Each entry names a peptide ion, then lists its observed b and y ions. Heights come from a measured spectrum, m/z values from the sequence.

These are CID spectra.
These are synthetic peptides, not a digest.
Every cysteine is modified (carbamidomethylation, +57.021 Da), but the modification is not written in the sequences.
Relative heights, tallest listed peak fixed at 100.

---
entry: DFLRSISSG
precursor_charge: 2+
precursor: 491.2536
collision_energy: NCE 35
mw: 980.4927
mz: [819.44, 732.40, 719.40, 619.32, 606.32, 532.29, 453.74, 450.22, 433.74, 410.22, 376.19, 366.71, 363.19, 360.21, 310.16, 263.10, 250.10, 163.07]
intensity: [57.0, 100.0, 53.0, 6.0, 30.0, 16.0, 40.0, 11.0, 10.0, 10.0, 11.0, 4.0, 4.0, 2.0, 3.0, 27.0, 30.0, 14.0]
annotation: ["b7+", "b6+", "y7+", "b5+", "y6+", "b4+", "b8++", "y5+", "y8++", "b7++", "b3+", "b6++", "y4+", "y7++", "b5++", "b2+", "y3+", "y2+"]

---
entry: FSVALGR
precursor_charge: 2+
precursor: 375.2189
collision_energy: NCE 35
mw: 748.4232
mz: [602.36, 518.30, 515.33, 416.26, 405.21, 345.22, 334.18, 301.68, 258.17, 235.11, 232.14, 208.63, 175.12]
intensity: [15.0, 5.0, 100.0, 70.0, 11.0, 28.0, 8.0, 1.0, 11.0, 51.0, 19.0, 3.0, 2.0]
annotation: ["y6+", "b5+", "y5+", "y4+", "b4+", "y3+", "b3+", "y6++", "y5++", "b2+", "y2+", "y4++", "y1+"]

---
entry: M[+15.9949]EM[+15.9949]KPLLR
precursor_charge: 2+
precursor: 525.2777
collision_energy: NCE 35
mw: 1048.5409
mz: [875.44, 773.47, 626.43, 498.34, 424.12, 387.24, 277.09, 175.12]
intensity: [12.5, 25.0, 25.0, 100.0, 25.0, 50.0, 12.5, 12.5]
annotation: ["b7+", "y6+", "y5+", "y4+", "b3+", "y6++", "b2+", "y1+"]

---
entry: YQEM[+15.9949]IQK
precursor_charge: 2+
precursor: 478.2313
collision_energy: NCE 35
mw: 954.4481
mz: [809.35, 792.39, 681.29, 664.33, 568.21, 535.29, 421.17, 396.70, 388.26, 292.13, 275.17, 147.11]
intensity: [16.0, 13.0, 6.0, 100.0, 4.0, 12.0, 7.0, 8.0, 9.0, 30.0, 16.0, 5.0]
annotation: ["b6+", "y6+", "b5+", "y5+", "b4+", "y4+", "b3+", "y6++", "y3+", "b2+", "y2+", "y1+"]

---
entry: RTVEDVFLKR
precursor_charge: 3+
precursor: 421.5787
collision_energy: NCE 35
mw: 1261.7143
mz: [847.43, 777.46, 700.36, 662.43, 601.29, 563.37, 553.81, 486.27, 416.30, 389.23, 357.22, 331.72, 303.21, 282.19, 208.65, 175.12]
intensity: [3.0, 1.0, 17.0, 2.0, 75.0, 34.0, 2.0, 8.0, 6.0, 7.0, 5.0, 100.0, 13.0, 27.0, 2.0, 14.0]
annotation: ["b7+", "y6+", "b6+", "y5+", "b5+", "y4+", "y9++", "b4+", "y3+", "y6++", "b3+", "y5++", "y2+", "y4++", "y3++", "y1+"]

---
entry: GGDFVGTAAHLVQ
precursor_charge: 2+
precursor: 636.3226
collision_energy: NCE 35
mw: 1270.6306
mz: [1125.57, 1026.50, 913.42, 895.50, 796.43, 776.36, 739.41, 705.32, 607.81, 579.30, 567.32, 563.29, 533.24, 521.79, 513.75, 496.29, 476.21, 457.21, 448.25, 377.15, 359.23, 246.14, 230.08]
intensity: [100.0, 15.0, 6.0, 10.0, 55.0, 6.0, 8.0, 6.0, 26.0, 8.0, 14.0, 24.0, 6.0, 4.0, 6.0, 10.0, 23.0, 2.0, 10.0, 5.0, 4.0, 4.0, 1.0]
annotation: ["b12+", "b11+", "b10+", "y9+", "y8+", "b9+", "y7+", "b8+", "y12++", "y11++", "y5+", "b12++", "b6+", "y10++", "b11++", "y4+", "b5+", "b10++", "y9++", "b4+", "y3+", "y2+", "b3+"]

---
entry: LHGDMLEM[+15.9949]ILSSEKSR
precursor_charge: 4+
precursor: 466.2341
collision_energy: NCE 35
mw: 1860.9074
mz: [943.40, 796.37, 693.35, 667.32, 654.85, 628.80, 606.32, 598.30, 585.29, 583.62, 554.24, 537.93, 534.26, 533.78, 528.75, 519.29, 480.58, 472.20, 460.26, 436.90, 423.20, 403.72, 399.20, 398.69, 390.25, 356.19, 347.18, 334.17, 307.18, 303.66, 277.62, 262.15, 260.15, 251.15, 175.12]
intensity: [4.0, 7.0, 5.0, 28.0, 7.0, 2.0, 4.0, 60.0, 7.0, 6.0, 29.0, 3.0, 75.0, 100.0, 15.0, 3.0, 2.0, 12.0, 36.0, 15.0, 3.0, 70.0, 68.0, 23.0, 9.0, 30.0, 18.0, 18.0, 2.0, 5.0, 7.0, 1.0, 1.0, 1.0, 1.0]
annotation: ["b8+", "b7+", "y6+", "b6+", "y11++", "b11++", "y5+", "y10++", "b10++", "y15+++", "b5+", "y14+++", "b14+++", "y9++", "b9++", "y4+", "y12+++", "b8++", "y8++", "y11+++", "b4+", "y7++", "y10+++", "b7++", "y3+", "y9+++", "y6++", "b6++", "y8+++", "y5++", "b5++", "y2+", "y4++", "b2+", "y1+"]

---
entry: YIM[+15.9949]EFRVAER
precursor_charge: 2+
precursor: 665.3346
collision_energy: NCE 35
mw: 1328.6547
mz: [1155.55, 1053.51, 1026.51, 955.47, 906.48, 856.40, 777.44, 700.30, 630.37, 583.80, 578.28, 553.23, 527.26, 474.27, 453.74, 428.70, 424.19, 389.22, 375.20, 315.69, 304.16, 277.15]
intensity: [100.0, 3.0, 12.0, 8.0, 5.0, 7.0, 30.0, 2.0, 11.0, 14.0, 7.0, 10.0, 13.0, 40.0, 15.0, 2.0, 15.0, 84.0, 12.0, 2.0, 6.0, 19.0]
annotation: ["b9+", "y8+", "b8+", "b7+", "y7+", "b6+", "y6+", "b5+", "y5+", "y9++", "b9++", "b4+", "y8++", "y4+", "y7++", "b6++", "b3+", "y6++", "y3+", "y5++", "y2+", "b2+"]

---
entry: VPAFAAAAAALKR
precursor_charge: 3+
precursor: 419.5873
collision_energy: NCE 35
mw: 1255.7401
mz: [579.34, 530.82, 495.30, 487.34, 197.13]
intensity: [100.0, 100.0, 33.3, 5.6, 11.1]
annotation: ["y12++", "y11++", "y10++", "y4+", "b2+"]